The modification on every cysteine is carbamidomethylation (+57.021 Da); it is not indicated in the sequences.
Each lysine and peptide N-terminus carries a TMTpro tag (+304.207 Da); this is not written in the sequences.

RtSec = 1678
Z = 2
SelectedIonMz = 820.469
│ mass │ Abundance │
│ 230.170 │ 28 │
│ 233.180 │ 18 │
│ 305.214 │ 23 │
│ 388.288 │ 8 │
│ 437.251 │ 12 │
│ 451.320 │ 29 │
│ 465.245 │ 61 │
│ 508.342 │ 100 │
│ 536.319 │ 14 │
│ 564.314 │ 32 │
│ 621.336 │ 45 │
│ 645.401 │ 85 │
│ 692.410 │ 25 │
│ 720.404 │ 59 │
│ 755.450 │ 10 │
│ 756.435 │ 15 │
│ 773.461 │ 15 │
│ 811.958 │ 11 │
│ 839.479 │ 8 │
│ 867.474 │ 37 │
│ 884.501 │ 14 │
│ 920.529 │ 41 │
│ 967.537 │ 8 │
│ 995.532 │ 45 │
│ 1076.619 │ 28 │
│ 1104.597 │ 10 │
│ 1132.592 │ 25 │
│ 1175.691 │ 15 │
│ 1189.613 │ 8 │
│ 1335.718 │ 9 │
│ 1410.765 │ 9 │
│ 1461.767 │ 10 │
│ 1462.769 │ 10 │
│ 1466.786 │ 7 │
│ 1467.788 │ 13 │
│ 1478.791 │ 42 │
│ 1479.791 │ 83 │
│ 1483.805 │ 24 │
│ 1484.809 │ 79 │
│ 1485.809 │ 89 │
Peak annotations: y_1 +K 451.320; y_2 +G 508.342; y_3 +H 645.401; y_4 +Q 773.461; y_5 +F 920.529; y_7 +GV 1076.619; y_8 +V 1175.691; b_1 +C 465.245; b_2 +V 564.314; b_3 +G 621.336; b_4 +V 720.404; b_5 +F 867.474; b_6 +Q 995.532; b_7 +H 1132.592; b_8 +G 1189.613; y_4-H2O 755.450; y_4-NH3 756.435; a_1 437.251; a_2 536.319; a_4 692.410; a_5 839.479; a_6 967.537; a_7 1104.597; parent-NH3++ 811.958; cleaved tag 305.214
Best hit: CVGVFQHGK, 0.99
PTMs: only the fixed ones
Chemical formula: C61[13C]14H120N16[15N]4O18S
Matched intensity: 63%
Bonds covered: 8 of 8
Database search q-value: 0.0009
Neutral mass: 1638.923 Da
Peptide ends: one end was not made by the enzyme

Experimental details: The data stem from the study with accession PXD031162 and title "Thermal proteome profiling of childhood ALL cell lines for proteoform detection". Source species: Homo sapiens. The sample: material: cells; health: childhood B cell precursor acute lymphoblastic leukemia; extract: soluble protein after heat treatment; fraction: 57. The peptides result from digestion with trypsin. The instrument in this experiment was Q Exactive HF; ions were fragmented by HCD.